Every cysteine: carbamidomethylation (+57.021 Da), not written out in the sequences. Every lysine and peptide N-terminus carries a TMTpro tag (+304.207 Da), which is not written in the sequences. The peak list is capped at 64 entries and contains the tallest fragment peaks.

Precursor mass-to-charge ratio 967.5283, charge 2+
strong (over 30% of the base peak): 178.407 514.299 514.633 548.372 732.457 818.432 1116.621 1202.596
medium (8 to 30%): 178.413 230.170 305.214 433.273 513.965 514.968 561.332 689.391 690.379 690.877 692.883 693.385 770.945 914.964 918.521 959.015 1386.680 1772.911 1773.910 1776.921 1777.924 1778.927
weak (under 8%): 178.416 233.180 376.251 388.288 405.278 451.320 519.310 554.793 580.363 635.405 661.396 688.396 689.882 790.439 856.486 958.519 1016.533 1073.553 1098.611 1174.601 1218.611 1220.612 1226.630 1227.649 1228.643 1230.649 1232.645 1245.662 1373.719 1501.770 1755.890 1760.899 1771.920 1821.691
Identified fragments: 451.320: y1+ +K, 548.372: y2+ +P, 635.405: y3+ +S, 732.457: y4+ +P, 918.521: y6+ +GE, 1116.621: y8+ +PT, 1245.662: y9+ +E, 1373.719: y10+ +Q, 1501.770: y11+ +Q, 433.273: b1+ +Q, 561.332: b2+ +Q, 689.391: b3+ +Q, 818.432: b4+ +E, 1016.533: b6+ +PT, 1073.553: b7+ +G, 1202.596: b8+ +E, 1386.680: b10+ +PS, 1098.611: y8-H2O+, 1227.649: y9-H2O+, 1228.643: y9-NH3+, 405.278: a1+, 661.396: a3+, 790.439: a4+, 1174.601: a8+, 958.519: precursor-H2O++, 959.015: precursor-NH3++, 305.214: intact tag
Best match: QQQEPTGEPSPK
Confidence: secure
Modifications: only the fixed ones
Calculated monoisotopic mass: 1933.0402 Da
Mass error: +1.0 ppm
Explained intensity: 43%
Bond coverage: 10 of 11
Protein: High mobility group protein HMGI-C (HMGA2, P52926)
Protein's organism: Homo sapiens
Order taken from the database: P5-T6

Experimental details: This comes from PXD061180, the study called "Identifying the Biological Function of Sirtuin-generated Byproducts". The sample was obtained from Homo sapiens. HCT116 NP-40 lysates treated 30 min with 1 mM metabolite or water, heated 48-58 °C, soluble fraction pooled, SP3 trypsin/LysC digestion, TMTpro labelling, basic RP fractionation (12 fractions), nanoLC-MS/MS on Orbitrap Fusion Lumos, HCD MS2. Conditions of this sample: strain: HCT116; material: cell lysate; extract: soluble fraction after 48-58 °C heat gradient; multiplexed treatments: water control, O-acetyl-ADP-ribose, ADP-ribose, nicotinamide, NAD, AMP (1 mM each). Digested with trypsin. MS/MS on Orbitrap Fusion Lumos, fragmentation by HCD.